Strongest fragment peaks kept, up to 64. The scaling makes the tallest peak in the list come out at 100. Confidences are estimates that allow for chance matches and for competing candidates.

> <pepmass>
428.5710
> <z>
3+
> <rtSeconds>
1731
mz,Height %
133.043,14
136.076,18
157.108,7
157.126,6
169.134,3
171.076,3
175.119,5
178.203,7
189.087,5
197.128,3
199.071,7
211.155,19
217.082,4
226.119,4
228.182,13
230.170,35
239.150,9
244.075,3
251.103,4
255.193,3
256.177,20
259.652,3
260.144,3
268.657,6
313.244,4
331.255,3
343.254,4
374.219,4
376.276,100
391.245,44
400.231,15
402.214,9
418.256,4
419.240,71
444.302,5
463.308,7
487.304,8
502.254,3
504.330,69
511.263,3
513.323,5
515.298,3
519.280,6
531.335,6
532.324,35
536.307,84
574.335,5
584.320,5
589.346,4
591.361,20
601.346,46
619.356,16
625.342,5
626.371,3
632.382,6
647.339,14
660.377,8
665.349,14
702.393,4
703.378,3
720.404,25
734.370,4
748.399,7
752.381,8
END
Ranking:
* RVYLSEC[+57.0215]K[+229.1629]	firm
Mods: carbamidomethylation on C7 and a TMT 6/10/11-plex tag on K8; Formula: C53[13C]4H95N14[15N]O16S; Bonds covered: 6 of 7; From protein: Plasminogen (Plg, P20918); Protein positions: 97-104; Organism: Mus musculus; Residues the ladder does not order: R1-V2
What each peak is: 376.276 y1, 536.307 y2, 268.657 y2^2, 665.349 y3, 752.381 y4, 256.177 b2, 419.240 b3, 532.324 b4, 619.356 b5, 748.399 b6, 519.280 y2-NH3, 260.144 y2-NH3^2, 647.339 y3-H2O, 734.370 y4-H2O, 239.150 b2-NH3, 402.214 b3-NH3, 515.298 b4-NH3, 601.346 b5-H2O, 228.182 a2, 391.245 a3, 504.330 a4, 591.361 a5, 720.404 a6, 189.087 SE-CO internal, 199.071 SE-H2O internal, 217.082 SE internal, 133.043 immonium C(cam), 136.076 immonium Y, 230.170 whole tag

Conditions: Sample organism: Mus musculus. Sample conditions: run type: fraction series; material: liver; genotype: Hlcs floxed; time: 24 h fasted; tmt mix: eGFP-injected control and iCre-injected Hlcs liver knockout; fraction: 20. Enzyme used for proteolysis: trypsin. How were the spectra acquired? On Orbitrap Fusion Lumos, using HCD.